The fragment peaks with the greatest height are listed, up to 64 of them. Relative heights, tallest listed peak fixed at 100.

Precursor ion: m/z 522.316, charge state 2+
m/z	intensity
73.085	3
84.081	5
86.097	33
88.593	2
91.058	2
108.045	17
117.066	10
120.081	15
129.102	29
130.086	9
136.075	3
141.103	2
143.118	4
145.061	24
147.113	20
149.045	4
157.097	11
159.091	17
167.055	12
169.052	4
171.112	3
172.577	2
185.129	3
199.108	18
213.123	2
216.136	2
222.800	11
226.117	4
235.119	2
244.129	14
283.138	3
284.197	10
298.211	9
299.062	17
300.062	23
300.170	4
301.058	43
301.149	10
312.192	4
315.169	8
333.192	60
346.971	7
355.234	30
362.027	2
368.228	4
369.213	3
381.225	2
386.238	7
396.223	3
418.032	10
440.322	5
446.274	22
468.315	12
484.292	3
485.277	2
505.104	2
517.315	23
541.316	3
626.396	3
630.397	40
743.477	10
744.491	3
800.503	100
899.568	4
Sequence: SGVGLLALWK (99%)
Formula: C50H82N12O12
Matched intensity: 67%
Backbone bonds with an ion: 8 of 9
Precursor neutral mass: 1042.617 Da
Residues the ladder does not order: S1-G2
Peak labels: y1 at 147.113, y2 at 333.192, y3 at 446.274, y4 at 517.315, y5 at 630.397, y6 at 743.477, y7 at 800.503, y8 at 899.568, b2 at 145.061, b3 at 244.129, b4 at 301.149, y1-H2O at 129.102, y1-NH3 at 130.086, b3-H2O at 226.117, b4-H2O at 283.138, b5-H2O at 396.223, a2 at 117.066, a3 at 216.136, internal-GL-CO at 143.118, internal-GV at 157.097, internal-GL at 171.112, internal-LA at 185.129, internal-GLL at 284.197, internal-LLA at 298.211, internal-LW at 300.170, internal-GLLA at 355.234, internal-LALW at 484.292, imm K-NH3 at 84.081, imm L/I at 86.097, imm W at 159.091

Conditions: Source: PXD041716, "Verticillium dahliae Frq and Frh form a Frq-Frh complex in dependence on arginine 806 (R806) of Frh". This one is from Verticillium dahliae JR2. Digestion: trypsin. Data were collected on Q Exactive HF. The software merged each recognised isotope cluster into one peak at charge 1.